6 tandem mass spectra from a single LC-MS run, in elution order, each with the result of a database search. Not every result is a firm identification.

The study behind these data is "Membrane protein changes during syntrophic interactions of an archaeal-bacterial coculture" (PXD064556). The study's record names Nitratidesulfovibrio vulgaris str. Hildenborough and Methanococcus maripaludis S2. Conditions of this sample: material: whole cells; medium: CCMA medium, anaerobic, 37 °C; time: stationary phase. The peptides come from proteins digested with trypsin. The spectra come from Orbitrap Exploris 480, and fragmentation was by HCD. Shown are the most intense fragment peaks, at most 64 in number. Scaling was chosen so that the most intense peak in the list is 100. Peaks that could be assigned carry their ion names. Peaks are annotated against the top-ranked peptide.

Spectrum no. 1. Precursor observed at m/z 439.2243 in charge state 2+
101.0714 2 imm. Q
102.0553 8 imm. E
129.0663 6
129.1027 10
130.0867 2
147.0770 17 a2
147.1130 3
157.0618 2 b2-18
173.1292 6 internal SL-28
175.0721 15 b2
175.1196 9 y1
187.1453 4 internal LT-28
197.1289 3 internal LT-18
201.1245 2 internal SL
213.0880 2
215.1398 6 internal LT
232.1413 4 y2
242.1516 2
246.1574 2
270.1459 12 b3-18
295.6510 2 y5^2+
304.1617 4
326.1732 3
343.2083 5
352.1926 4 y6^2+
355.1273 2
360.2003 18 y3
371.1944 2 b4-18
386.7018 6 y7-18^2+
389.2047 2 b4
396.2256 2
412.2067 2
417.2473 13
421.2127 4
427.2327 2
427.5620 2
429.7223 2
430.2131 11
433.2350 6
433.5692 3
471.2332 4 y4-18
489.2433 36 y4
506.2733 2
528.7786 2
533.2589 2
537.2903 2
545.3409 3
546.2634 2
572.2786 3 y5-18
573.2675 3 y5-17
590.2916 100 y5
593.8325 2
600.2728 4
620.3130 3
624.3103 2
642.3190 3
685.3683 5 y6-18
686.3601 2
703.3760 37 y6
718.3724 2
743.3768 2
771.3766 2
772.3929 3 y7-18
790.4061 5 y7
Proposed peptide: SSLTEQGR
Confidence in the match: very high

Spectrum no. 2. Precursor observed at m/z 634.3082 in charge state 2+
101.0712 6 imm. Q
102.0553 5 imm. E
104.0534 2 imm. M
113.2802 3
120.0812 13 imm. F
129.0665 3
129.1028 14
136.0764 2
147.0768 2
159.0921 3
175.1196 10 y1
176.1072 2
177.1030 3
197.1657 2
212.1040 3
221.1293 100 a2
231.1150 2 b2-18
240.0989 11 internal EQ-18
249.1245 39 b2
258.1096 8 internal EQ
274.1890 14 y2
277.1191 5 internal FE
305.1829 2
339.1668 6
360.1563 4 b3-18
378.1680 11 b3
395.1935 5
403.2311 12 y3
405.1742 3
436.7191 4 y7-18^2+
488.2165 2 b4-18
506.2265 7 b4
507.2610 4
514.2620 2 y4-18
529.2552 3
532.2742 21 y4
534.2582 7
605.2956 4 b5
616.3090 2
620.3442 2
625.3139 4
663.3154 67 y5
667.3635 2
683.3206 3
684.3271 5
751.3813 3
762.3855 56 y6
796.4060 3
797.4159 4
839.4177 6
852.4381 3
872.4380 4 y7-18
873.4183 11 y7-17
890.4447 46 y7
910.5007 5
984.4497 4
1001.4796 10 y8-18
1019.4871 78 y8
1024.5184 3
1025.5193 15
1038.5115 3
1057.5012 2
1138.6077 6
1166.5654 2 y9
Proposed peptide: TFEQVMEEVR
Confidence in the match: very high

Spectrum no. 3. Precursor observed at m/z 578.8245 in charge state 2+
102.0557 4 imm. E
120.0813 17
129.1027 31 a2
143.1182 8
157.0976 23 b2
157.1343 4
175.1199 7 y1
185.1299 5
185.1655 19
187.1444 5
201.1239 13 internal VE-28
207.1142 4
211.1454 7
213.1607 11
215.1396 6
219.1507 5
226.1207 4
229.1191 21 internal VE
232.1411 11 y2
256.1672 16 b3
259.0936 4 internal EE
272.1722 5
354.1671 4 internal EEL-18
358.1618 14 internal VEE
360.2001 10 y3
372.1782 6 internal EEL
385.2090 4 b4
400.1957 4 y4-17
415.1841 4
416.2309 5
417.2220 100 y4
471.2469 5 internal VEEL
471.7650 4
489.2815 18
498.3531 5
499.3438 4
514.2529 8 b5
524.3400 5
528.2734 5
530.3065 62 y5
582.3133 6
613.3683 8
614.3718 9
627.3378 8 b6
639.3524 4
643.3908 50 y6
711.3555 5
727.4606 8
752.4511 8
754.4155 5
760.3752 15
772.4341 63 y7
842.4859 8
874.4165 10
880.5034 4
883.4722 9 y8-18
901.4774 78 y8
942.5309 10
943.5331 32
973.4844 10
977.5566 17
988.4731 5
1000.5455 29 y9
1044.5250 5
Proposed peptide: GVVEELLGQGR
Confidence in the match: very high
Further peaks fit a co-eluting peptide: IAVYEMLYR [z=2] - b2 at 185.1299, y4 at 582.3133, y5 at 711.3555, y6 at 874.4165, y7 at 973.4844, y8 at 1044.5250

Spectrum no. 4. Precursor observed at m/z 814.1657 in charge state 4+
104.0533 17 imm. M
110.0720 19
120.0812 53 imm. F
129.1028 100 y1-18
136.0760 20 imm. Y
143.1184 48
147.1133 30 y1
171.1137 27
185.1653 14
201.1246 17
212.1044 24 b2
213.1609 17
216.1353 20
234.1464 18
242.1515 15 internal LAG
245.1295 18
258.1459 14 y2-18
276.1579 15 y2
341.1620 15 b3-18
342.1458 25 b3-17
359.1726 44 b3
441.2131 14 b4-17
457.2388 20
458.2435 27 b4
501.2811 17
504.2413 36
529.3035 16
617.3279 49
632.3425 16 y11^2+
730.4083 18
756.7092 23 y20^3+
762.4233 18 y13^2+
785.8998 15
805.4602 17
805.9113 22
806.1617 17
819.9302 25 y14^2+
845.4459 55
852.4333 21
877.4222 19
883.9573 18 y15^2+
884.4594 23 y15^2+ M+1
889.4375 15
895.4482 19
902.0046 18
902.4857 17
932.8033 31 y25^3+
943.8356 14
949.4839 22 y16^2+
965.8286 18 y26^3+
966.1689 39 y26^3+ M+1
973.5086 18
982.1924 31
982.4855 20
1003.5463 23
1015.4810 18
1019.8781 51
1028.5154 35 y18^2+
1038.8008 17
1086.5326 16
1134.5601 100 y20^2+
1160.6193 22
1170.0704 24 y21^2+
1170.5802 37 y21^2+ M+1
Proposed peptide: NPFVLESKAPDGTMQDFLAGENRYALLEK
Confidence in the match: high

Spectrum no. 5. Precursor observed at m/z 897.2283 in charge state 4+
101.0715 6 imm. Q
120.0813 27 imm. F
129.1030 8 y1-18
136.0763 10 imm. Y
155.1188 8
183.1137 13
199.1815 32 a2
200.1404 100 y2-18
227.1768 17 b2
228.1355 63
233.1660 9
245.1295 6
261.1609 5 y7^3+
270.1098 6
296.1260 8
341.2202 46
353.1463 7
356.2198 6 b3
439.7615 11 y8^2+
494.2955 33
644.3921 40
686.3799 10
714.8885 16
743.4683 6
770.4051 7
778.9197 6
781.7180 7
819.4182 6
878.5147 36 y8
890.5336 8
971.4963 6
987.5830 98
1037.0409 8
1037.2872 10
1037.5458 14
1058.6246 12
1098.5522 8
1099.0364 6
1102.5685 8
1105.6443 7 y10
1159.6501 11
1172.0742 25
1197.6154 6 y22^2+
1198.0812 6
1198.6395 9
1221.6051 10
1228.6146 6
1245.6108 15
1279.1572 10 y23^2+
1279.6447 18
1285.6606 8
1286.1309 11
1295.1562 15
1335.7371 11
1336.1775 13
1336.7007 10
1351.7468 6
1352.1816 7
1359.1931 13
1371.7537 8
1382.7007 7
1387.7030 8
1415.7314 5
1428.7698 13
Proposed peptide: LLEAGTAFIIYTDIDRDGMQTGVNLPALEHLAK
Confidence in the match: low
Further peaks fit a co-eluting peptide: NLIFGANYLQSHILHFYHLSAQDFVQGPDTAPFVPRFPK [z=5] - b2 at 228.1355, b3 at 341.2202, y5 at 644.3921, y7 at 890.5336, y8 at 987.5830, y9 at 1058.6246, y12 at 1371.7537, y13 at 1428.7698

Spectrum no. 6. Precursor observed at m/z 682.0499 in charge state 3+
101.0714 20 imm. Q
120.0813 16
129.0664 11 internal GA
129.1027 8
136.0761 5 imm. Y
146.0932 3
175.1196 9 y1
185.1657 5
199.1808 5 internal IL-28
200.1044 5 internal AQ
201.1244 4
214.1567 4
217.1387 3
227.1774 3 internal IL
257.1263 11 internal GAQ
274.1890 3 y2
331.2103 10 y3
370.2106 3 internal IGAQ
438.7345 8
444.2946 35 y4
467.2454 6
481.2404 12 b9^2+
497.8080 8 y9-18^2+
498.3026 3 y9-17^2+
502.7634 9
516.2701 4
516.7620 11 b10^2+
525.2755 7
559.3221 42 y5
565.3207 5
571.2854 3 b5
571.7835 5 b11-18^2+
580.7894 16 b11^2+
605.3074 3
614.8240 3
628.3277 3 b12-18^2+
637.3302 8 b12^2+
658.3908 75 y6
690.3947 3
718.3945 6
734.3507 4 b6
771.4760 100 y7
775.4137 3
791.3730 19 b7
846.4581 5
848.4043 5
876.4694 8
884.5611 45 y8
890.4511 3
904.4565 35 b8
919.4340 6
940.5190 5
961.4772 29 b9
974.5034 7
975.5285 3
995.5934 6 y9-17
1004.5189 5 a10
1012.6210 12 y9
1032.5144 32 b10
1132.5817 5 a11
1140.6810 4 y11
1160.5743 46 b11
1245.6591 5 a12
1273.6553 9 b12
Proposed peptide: ADLRDYGIGAQILVDLGVR
Confidence in the match: very high